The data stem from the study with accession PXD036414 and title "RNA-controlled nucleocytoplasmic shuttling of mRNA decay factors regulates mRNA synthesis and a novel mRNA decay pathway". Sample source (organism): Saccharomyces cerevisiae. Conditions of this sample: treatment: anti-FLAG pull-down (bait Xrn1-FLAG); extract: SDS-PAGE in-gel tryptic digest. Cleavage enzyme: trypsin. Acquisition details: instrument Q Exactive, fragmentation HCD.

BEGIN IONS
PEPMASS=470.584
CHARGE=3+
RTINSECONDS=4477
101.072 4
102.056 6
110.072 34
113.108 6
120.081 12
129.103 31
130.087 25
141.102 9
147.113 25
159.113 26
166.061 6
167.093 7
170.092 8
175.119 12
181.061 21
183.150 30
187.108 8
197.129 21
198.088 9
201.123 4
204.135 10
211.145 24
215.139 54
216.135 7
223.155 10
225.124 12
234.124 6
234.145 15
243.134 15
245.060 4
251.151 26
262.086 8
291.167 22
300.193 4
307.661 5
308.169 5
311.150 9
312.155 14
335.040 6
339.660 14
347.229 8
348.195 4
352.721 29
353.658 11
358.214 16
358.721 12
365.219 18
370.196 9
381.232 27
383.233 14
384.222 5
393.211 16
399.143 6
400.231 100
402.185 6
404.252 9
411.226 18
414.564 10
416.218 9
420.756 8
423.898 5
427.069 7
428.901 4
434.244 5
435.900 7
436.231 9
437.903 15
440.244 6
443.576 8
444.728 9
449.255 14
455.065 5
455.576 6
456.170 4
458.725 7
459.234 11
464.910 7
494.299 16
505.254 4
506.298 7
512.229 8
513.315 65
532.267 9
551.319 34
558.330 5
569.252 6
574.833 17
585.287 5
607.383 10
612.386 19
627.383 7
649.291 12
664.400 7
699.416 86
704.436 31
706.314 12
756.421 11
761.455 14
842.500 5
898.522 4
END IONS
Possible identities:
#1 NM[Oxidation]HLH[Carbamidomethyl]PLFLSK (confidence 0.85)
#2 NM[Oxidation]H[Carbamidomethyl]LHPLFLSK (confidence 0.05)
Too few site-determining ions to place the modification firmly.
Elemental formula: C64H100N18O16S
Calculated mass: 1408.7285 Da
Explained intensity: 27%
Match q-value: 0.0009
Protein match: 5'-3' exoribonuclease 1 (XRN1, P22147)
Protein positions: 990-1000
Organism: Saccharomyces cerevisiae
Identified fragments (top candidate):
imm(H) 110.072
imm(F) 120.081
y1-H2O 129.103
y1-NH3 130.087
y1 147.113
b2-CH4SO 198.088
y2-H2O 216.135
y2 234.145
b2-NH3 245.060
b2 262.086
y3 347.229
internal FLS 348.195
y6^2+ 352.721
b5^2+ 353.658
internal PLF 358.214
b3 399.143
b6^2+ 402.185
prec-CH4SO^3+ 449.255
b7^2+ 458.725
prec-NH3^3+ 464.910
y4 494.299
b4 512.229
b8^2+ 532.267
internal PLFLS 558.330
y9^2+ 574.833
y5 607.383
y6 704.436
b5 706.314
y7 898.522